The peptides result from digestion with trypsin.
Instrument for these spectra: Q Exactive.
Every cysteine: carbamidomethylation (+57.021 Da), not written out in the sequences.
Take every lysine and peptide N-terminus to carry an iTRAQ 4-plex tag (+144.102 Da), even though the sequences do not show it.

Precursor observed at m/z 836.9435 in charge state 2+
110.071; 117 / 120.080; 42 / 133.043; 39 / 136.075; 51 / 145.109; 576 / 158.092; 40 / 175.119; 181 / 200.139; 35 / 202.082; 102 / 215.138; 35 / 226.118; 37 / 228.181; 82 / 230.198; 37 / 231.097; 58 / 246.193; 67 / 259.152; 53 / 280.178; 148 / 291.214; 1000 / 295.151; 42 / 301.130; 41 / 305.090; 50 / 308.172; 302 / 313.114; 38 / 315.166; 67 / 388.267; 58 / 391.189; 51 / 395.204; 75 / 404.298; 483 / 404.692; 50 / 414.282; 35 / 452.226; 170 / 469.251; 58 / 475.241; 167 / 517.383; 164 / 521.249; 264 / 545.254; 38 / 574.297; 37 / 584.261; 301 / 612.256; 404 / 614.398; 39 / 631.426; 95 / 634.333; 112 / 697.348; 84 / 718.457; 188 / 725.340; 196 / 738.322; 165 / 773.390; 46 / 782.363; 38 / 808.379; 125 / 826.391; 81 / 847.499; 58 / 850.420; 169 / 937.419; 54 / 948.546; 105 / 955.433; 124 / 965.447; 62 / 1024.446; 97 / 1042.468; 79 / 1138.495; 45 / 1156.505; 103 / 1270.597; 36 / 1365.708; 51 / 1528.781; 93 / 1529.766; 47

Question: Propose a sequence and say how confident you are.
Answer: YSGCLTESNLIK (confident, 99%)

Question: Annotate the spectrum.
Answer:
291.214  y1
404.298  y2
517.383  y3
631.426  y4
718.457  y5
847.499  y6
948.546  y7
1365.708  y11
308.172  b1
395.204  b2
452.226  b3
612.256  b4
725.340  b5
826.391  b6
955.433  b7
1042.468  b8
1156.505  b9
614.398  y4-NH3
808.379  b6-H2O
937.419  b7-H2O
1024.446  b8-H2O
1138.495  b9-H2O
280.178  a1
584.261  a4
697.348  a5
202.082  internal SN
215.138  internal LT
231.097  internal TE
305.090  internal SGC
315.166  internal SNL
133.043  C(cam) immonium
136.075  Y immonium
145.109  whole tag

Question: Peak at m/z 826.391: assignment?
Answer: mz=826.391; ion=b6; description=the first 6 residues (YSGCLT), charge 1+

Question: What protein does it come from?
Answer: Protein-glutamine gamma-glutamyltransferase 2 (Tgm2, P21981), residues 550 to 561.

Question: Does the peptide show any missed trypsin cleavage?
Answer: Zero missed sites.